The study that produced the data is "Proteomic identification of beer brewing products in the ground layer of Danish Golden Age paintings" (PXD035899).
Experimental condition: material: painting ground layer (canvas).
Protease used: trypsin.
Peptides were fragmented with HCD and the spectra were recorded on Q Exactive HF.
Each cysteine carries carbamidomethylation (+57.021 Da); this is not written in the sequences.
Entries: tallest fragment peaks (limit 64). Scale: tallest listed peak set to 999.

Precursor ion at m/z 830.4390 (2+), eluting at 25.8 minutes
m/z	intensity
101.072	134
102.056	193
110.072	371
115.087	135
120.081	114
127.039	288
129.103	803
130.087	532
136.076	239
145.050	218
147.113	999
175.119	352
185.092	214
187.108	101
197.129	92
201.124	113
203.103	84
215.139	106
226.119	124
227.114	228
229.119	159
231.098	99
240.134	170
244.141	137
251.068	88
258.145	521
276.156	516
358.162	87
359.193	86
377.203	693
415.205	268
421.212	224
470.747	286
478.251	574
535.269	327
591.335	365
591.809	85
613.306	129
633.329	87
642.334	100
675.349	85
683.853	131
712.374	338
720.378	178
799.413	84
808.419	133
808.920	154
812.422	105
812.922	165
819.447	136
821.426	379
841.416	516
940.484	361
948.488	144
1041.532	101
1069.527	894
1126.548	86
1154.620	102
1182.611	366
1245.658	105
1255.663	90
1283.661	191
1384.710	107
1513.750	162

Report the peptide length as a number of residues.
The peptide is 15 residues long.

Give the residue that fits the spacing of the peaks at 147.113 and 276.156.
They sit 129.043 apart, and that matches glutamate (E) (residue mass 129.043).

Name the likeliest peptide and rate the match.
SRGNPTVEVELTTEK (prob. 99%)

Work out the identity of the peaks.
imm E = 102.06, y1-H2O = 129.10, y1-NH3 = 130.09, y1 = 147.11, int TT-H2O = 185.09, int LT-H2O = 197.13, int TV = 201.12, int TT = 203.10, int LT = 215.14, b2-NH3 = 227.11, int VE = 229.12, int TE = 231.10, b2 = 244.14, y2-H2O = 258.15, y2 = 276.16, int EVE = 358.16, y3-H2O = 359.19, y3 = 377.20, b4 = 415.21, b8++ = 421.21, b9++ = 470.75, y4 = 478.25, b10++ = 535.27, y5 = 591.34, b11++ = 591.81, b6 = 613.31, b12-H2O++ = 633.33, b12++ = 642.33, b13-H2O++ = 683.85, b7 = 712.37, y6 = 720.38, y7 = 819.45, precursor-H2O++ = 821.43, b8 = 841.42, b9 = 940.48, y8 = 948.49, a10 = 1041.53, b10 = 1069.53, a11 = 1154.62, b11 = 1182.61, y11 = 1245.66, a12 = 1255.66, b12 = 1283.66, b13 = 1384.71, b14 = 1513.75

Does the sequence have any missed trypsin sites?
The sequence shows 1: after R2.

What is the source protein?
Enolase 1 (ENO1, P00924, Saccharomyces cerevisiae), residues 14 to 28; it is shared, with other genes numbering 1.